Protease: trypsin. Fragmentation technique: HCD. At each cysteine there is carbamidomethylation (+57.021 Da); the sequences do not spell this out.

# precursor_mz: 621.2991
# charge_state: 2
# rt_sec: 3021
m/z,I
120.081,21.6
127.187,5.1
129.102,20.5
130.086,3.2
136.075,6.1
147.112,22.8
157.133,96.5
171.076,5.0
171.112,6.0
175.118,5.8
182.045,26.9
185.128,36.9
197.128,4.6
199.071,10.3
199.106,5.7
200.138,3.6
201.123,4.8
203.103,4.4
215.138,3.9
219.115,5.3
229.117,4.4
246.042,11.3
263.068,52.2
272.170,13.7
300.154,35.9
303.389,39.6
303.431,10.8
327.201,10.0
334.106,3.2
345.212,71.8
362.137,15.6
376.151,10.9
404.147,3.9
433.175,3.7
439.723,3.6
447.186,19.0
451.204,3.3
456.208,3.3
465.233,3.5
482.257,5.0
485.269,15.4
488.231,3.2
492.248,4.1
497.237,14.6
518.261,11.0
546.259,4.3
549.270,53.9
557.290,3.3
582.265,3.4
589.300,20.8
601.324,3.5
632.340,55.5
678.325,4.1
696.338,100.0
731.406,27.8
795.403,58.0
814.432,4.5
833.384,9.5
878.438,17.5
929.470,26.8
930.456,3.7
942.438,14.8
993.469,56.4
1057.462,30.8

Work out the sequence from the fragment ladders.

Taking the precursor at m/z 621.2991 with its charge of 2+, we get a neutral mass of 1240.584 Da.

y series | from C-terminus | start H2O + H+ (19.018):
y1 147.112: +128.094 = K
y3 345.212: +198.100 = maybe P + T; order not shown
y4 492.248: +147.036 = M(+15.99)
y5 549.270: +57.022 = G
y6 696.338: +147.068 = F
y7 795.403: +99.065 = V
y8 942.438: +147.035 = M(+15.99)
y9 1057.462: +115.024 = D
Gap from the last y ion to MH+: 184.13 = maybe A + L/I; order not shown

b series, N-terminal end first, starting from the mass of a proton (1.007):
b2 185.128: +184.121 = maybe A + L/I; order not shown
b3 300.154: +115.026 = D
b4 447.186: +147.032 = M(+15.99)
b5 546.259: +99.073 = V

Result: <gap 184.121>DM[Oxidation]VFGM[Oxidation]<gap 198.100>K, incomplete where a mass is shown.

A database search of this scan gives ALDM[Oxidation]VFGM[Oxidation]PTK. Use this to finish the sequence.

184.121 Da is AL, whose residues add up to 184.121.
198.100 Da is PT, whose residues add up to 198.100.
Whole peptide: calculated 1240.583 Da, measured 1240.584.

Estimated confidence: 99%
Fragment matches:
147.112 y1
345.212 y3
492.248 y4
549.270 y5
696.338 y6
795.403 y7
942.438 y8
1057.462 y9
185.128 b2
300.154 b3
447.186 b4
546.259 b5
129.102 y1-H2O
130.086 y1-NH3
327.201 y3-H2O
485.269 y5-CH4SO
632.340 y6-CH4SO
678.325 y6-H2O
731.406 y7-CH4SO
878.438 y8-CH4SO
993.469 y9-CH4SO
482.257 b5-CH4SO
833.384 b8-CH4SO
157.133 a2
518.261 a5
589.300 prec-CH4SO++
171.112 internal-PT-CO
199.106 internal-PT
201.123 internal-LD-CO
229.117 internal-LD
263.068 internal-DM[Oxidation]
362.137 internal-DM[Oxidation]V
376.151 internal-LDM[Oxidation]
120.081 immonium F